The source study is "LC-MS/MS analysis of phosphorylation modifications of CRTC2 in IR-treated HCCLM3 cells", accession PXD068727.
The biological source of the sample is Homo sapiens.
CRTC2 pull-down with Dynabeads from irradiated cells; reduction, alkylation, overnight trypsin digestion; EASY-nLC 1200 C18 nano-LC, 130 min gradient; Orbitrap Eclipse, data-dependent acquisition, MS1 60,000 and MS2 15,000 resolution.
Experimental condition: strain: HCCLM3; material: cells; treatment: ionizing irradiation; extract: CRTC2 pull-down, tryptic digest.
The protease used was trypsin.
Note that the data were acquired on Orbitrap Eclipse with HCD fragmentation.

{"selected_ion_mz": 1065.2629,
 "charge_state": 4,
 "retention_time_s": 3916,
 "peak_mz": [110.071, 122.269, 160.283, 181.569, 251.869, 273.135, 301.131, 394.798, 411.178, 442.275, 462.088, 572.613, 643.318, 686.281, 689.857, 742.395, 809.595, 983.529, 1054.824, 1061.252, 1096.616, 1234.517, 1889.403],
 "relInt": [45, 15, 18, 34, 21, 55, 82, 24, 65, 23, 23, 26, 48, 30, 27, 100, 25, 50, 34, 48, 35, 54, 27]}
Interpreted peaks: 742.40 is b6 | 301.13 is b2 | 411.18 is b3-18 | 273.14 is a2 | 1234.52 is y10 | 983.53 is b8 | 643.32 is b5 | 110.07 is imm(H) | 1096.62 is b9 | 1054.82 is y27^3 | 686.28 is y11^2
Call: HYQTLVIQLPGYPQHQTVTTTEITHHGTC(cys)QDVNHNK
Conf.: 0.30
Close rivals: something unlisted (prob. 0.70)
Measured neutral mass: 4257.022 Da